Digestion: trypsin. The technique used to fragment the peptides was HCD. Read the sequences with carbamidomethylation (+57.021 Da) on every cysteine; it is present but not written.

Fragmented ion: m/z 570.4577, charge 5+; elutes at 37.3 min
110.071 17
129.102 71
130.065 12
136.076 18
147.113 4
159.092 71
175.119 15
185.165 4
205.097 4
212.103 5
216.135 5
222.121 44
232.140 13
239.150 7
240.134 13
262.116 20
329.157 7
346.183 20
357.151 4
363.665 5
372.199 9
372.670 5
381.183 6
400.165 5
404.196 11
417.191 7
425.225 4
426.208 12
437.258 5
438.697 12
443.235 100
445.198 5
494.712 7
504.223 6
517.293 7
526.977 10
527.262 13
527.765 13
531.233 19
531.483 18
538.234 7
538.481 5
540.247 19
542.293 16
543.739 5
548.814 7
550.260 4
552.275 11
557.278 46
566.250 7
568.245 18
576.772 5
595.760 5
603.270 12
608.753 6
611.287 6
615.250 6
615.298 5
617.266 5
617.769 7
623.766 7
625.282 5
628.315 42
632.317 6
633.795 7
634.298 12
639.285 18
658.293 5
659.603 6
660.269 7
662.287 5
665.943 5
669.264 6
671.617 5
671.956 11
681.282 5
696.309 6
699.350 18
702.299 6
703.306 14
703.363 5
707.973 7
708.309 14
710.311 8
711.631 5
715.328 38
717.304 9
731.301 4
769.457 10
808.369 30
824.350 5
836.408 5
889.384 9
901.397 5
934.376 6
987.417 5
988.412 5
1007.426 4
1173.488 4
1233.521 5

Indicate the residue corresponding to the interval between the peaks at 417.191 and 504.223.
gap=87.032; residue=serine (S); residue mass=87.032

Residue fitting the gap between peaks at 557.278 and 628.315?
With a residue mass of 71.037, alanine (A) matches the gap of 71.037.

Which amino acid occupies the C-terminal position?
Arginine (R)

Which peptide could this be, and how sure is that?
KQCSKEDGGGWWYNRCHAANPNGR (confidence 99%)

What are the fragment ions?
110.071 is immonium H | 136.076 is immonium Y | 159.092 is immonium W | 175.119 is y1 | 212.103 is internal NP | 216.135 is internal SK | 222.121 is y4²⁺ | 232.140 is y2 | 239.150 is b2-H2O | 240.134 is b2-NH3 | 329.157 is y3-NH3 | 346.183 is y3 | 372.670 is b6-NH3²⁺ | 381.183 is b6²⁺ | 400.165 is b3-NH3 | 417.191 is b3 | 425.225 is y4-H2O | 426.208 is y4-NH3 | 438.697 is b7²⁺ | 443.235 is y4 | 504.223 is b4 | 540.247 is y5-NH3 | 557.278 is y5 | 566.250 is b14³⁺ | 576.772 is y10²⁺ | 608.753 is b11-NH3²⁺ | 611.287 is y6-NH3 | 615.298 is b5-NH3 | 617.266 is b11²⁺ | 617.769 is b11²⁺ iso1 | 625.282 is y11-NH3²⁺ | 628.315 is y6 | 632.317 is b5 | 633.795 is y11²⁺ | 634.298 is y11²⁺ iso1 | 639.285 is y16³⁺ | 658.293 is y17³⁺ | 671.617 is b16³⁺ | 671.956 is b16³⁺ iso1 | 699.350 is y7 | 710.311 is b12²⁺ | 715.328 is y12²⁺ | 717.304 is b17³⁺ | 808.369 is y13²⁺ | 836.408 is y8 | 901.397 is y14²⁺ | 1233.521 is b11